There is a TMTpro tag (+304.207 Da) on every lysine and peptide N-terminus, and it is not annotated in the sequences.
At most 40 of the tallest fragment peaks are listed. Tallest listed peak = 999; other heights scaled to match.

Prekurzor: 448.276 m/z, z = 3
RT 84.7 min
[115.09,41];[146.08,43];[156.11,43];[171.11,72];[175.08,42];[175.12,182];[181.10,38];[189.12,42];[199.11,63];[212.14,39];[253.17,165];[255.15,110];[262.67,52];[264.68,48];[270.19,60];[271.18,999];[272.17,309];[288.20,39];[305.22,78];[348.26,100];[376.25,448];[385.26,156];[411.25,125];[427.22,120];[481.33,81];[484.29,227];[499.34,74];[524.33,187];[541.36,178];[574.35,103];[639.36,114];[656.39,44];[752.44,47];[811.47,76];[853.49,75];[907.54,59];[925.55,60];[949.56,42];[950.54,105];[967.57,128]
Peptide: APTIDIRPR
Probability: 99%
Modifications: only the fixed ones
Formula: C53[13C]7H104N16[15N]2O16
Calculated mass: 1341.8053 Da
Bonds covered: 6 of 8
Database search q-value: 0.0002
Protein's organism: Mus musculus
Order not shown by the fragments: P2-T3, I6-R7
Peak identities: int PT-CO at 171.11 | y_1 at 175.12 | int PT-H2O at 181.10 | int PT at 199.11 | y_2-NH3 at 255.15 | y_4-NH3²⁺ at 262.67 | int IR at 270.19 | y_4²⁺ at 271.18 | y_2 at 272.17 | whole tag at 305.22 | a_1 at 348.26 | b_1 at 376.25 | y_3-NH3 at 411.25 | int PTID at 427.22 | y_8²⁺ at 484.29 | y_4-NH3 at 524.33 | y_4 at 541.36 | b_3 at 574.35 | y_5-NH3 at 639.36 | y_5 at 656.39 | y_6-NH3 at 752.44 | y_7-NH3 at 853.49 | y_8-H2O at 949.56 | y_8-NH3 at 950.54 | y_8 at 967.57

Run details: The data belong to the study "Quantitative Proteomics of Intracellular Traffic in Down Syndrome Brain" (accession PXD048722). This sample is of Mus musculus origin. Sample details: strain: Ts65Dn x B6C3F1 offspring; material: cerebral cortex synaptic fraction; extract: Triton-insoluble synaptic fraction. Proteolysis was carried out with trypsin. Measurements were performed with Orbitrap Fusion as the instrument.